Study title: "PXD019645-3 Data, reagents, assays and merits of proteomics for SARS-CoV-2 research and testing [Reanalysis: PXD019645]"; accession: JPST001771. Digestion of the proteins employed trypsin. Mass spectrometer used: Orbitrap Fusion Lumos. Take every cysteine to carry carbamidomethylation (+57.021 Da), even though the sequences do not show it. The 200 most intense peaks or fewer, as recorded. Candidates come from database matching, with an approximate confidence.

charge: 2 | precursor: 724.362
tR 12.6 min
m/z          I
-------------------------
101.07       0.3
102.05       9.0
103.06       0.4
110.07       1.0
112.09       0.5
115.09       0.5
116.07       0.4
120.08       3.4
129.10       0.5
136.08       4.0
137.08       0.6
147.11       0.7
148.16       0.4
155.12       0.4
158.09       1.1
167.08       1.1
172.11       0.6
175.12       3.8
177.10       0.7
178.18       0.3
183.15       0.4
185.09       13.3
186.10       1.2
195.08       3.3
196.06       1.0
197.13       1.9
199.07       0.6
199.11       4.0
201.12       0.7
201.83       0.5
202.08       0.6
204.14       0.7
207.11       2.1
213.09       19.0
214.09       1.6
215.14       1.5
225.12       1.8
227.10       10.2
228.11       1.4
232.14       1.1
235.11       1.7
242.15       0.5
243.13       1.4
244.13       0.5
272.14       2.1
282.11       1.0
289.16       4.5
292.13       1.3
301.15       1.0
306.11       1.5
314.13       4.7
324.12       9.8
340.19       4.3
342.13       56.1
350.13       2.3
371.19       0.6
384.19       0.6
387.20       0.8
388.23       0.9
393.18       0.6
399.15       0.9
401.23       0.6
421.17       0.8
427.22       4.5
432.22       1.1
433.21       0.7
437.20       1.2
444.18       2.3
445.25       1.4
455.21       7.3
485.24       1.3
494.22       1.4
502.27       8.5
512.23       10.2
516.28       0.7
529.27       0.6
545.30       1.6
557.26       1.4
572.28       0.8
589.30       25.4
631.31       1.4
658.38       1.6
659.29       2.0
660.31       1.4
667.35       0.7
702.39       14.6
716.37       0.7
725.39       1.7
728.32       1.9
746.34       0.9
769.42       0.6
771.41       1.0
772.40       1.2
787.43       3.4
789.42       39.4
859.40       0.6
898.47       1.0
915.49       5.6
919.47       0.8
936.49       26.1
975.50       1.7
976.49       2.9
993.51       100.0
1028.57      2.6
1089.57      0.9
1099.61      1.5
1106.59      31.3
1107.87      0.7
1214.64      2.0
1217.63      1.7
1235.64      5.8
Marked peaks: 175.12: y1; 232.14: y2; 289.16: y3; 388.23: y4; 445.25: y5; 502.27: y6; 589.30: y7; 702.39: y8; 789.42: y9; 936.49: y10; 993.51: y11; 1106.59: y12; 1235.64: y13; 213.09: b2; 342.13: b3; 455.21: b4; 512.23: b5; 746.34: b7; 158.09: y1-NH3; 272.14: y3-NH3; 485.24: y6-NH3; 572.28: y7-NH3; 771.41: y9-H2O; 772.40: y9-NH3; 919.47: y10-NH3; 975.50: y11-H2O; 976.49: y11-NH3; 1089.57: y12-NH3; 1217.63: y13-H2O; 195.08: b2-H2O; 324.12: b3-H2O; 437.20: b4-H2O; 494.22: b5-H2O; 728.32: b7-H2O; 185.09: a2; 314.13: a3; 427.22: a4; 199.11: int(PE-CO); 201.12: int(SI); 202.08: int(SGG); 207.11: int(FS-CO); 215.14: int(EL-CO); 225.12: int(EL-H2O); 227.10: int(PE); 235.11: int(FS); 243.13: int(EL); 292.13: int(GFS); 301.15: int(SGGV); 340.19: int(PEL); 631.31: int(PELGFS); 102.05: Imm-E; 112.09: Imm-R-NH3; 120.08: Imm-F; 103.06: Imm-E M+1; 186.10: a2 M+1; 214.09: b2 M+1; 228.11: int(PE) M+1
Ranked matches:
#1 DPELGFSISGGVGGR | confident, 99%
Modified residues: none; Molecular formula: C62H98N18O22; Matched intensity: 88%; Backbone bonds with an ion: 13 of 14; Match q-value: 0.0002; Measured neutral mass: 1446.709 Da